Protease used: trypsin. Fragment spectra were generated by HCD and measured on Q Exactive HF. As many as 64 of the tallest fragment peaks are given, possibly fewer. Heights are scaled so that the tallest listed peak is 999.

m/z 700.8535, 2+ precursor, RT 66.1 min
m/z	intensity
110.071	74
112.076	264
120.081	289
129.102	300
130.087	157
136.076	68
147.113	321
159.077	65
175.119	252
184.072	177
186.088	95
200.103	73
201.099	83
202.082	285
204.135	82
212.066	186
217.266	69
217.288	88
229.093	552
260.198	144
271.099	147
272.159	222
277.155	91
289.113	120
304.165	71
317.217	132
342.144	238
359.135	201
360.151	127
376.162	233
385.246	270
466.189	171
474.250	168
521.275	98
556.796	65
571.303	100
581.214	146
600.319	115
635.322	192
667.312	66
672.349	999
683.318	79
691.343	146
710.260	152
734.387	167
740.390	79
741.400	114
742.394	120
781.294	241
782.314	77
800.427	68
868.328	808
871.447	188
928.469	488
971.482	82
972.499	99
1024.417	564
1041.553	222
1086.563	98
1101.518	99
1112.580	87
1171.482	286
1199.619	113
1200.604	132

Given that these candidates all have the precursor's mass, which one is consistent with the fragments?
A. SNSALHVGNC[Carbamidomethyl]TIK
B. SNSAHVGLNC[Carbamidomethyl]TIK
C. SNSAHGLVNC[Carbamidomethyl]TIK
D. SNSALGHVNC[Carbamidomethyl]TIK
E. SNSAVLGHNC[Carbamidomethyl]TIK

(D)

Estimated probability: 0.99
Peak annotations: y1+ 147.113, y2+ 260.198, y4+ 521.275, y5+ 635.322, y6+ 734.387, y7+ 871.447, y8+ 928.469, y9+ 1041.553, y10+ 1112.580, y10++ 556.796, y11+ 1199.619, y11++ 600.319, b2+ 202.082, b3+ 289.113, b4+ 360.151, b7+ 667.312, y1-H2O+ 129.102, y1-NH3+ 130.087, b2-H2O+ 184.072, b3-H2O+ 271.099, b4-H2O+ 342.144, internal-SAL 272.159, imm. H 110.071